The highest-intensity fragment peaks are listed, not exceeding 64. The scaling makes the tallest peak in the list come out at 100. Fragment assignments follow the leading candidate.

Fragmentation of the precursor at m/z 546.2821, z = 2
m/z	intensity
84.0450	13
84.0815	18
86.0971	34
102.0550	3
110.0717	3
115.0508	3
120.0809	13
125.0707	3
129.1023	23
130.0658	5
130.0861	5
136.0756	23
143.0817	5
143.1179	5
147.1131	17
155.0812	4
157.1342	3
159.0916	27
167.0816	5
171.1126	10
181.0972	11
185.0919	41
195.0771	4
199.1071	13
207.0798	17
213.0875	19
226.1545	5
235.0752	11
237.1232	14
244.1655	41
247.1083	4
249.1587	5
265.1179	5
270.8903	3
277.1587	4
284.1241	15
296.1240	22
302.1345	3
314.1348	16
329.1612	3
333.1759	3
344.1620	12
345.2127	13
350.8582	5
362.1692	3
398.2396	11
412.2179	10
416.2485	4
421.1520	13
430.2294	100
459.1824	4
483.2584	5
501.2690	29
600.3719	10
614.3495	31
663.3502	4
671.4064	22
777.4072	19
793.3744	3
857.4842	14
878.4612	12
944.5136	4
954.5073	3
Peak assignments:
y1+: 147.11
y2+: 244.17
y3+: 345.21
y4+: 416.25
y6+: 600.37
y7+: 671.41
y8+: 857.48
y9+: 944.51
b2+: 235.08
b3+: 421.15
y1-H2O+: 129.10
y1-NH3+: 130.09
y2-H2O+: 226.15
y4-H2O+: 398.24
a2+: 207.08
WAA internal: 329.16
imm. K-NH3: 84.08
imm. L/I: 86.10
imm. W: 159.09
Shortlist:
* M[+15.9949]SWAAIATPK, probability 99%
Modified residues: oxidation on M1
Elemental formula: C49H78N12O14S
Monoisotopic mass: 1090.5481 Da
Precursor mass error: +1.4 ppm
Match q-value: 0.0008
From protein: RNA polymerase II degradation factor 1 (DEF1, P35732)
Protein's organism: Saccharomyces cerevisiae
Measured neutral mass: 1090.550 Da
Residues the ladder does not order: A5-I6

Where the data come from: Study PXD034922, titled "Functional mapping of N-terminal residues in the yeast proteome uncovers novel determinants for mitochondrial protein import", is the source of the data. The sample under study is from Saccharomyces cerevisiae. Experimental condition: strain: BY4741; material: cells; genotype: ARD1-protein A tagged; treatment: bait Ard1p (NatA); extract: IgG affinity purification of translating ribosomes (sel-TRAP). The protease here was trypsin. Acquisition: HCD on Q Exactive.